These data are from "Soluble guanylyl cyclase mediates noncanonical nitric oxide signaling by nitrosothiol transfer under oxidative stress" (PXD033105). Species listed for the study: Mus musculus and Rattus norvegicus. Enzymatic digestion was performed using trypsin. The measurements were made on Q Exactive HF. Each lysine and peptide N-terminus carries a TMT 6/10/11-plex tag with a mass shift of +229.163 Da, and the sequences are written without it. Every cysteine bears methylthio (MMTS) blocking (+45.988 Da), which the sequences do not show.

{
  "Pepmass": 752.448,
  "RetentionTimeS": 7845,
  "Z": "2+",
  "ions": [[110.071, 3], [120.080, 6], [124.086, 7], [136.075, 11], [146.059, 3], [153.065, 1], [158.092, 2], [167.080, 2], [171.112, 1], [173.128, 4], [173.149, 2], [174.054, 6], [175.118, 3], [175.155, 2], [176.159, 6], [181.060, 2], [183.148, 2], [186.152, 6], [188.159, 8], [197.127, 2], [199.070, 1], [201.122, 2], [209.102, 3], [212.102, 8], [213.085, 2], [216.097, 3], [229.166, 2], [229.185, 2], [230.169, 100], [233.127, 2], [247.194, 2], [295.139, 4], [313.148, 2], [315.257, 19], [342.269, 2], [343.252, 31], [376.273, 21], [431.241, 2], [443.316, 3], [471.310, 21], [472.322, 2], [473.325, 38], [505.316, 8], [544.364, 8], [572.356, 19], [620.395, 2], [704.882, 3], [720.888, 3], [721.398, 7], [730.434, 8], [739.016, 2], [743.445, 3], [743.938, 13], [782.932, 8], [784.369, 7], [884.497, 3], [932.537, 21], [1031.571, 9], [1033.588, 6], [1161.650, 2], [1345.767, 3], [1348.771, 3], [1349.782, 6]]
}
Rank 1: LQTPNTFPK - 99%
Modifications: only the fixed ones; Chemical formula: C64[13C]8H116N14[15N]2O18; Monoisotopic mass: 1502.8863 Da; Cleavages seen: 6 of 8; From protein: Nucleolar and coiled-body phosphoprotein 1 (Nolc1, P41777); Position in protein: 610-618; Order not fixed by the main ion series: P4-T6
Fragment annotation: 376.273: y1, 473.325: y2, 620.395: y3, 932.537: y6, 1033.588: y7, 1161.650: y8, 343.252: b1, 471.310: b2, 572.356: b3, 884.497: b6, 1031.571: b7, 315.257: a1, 443.316: a2, 544.364: a3, 743.445: prec-H2O++, 743.938: prec-NH3++, 212.102: int(PN), 216.097: int(NT), 295.139: int(TPN-H2O), 313.148: int(TPN), 120.080: F immonium, 230.169: tag ion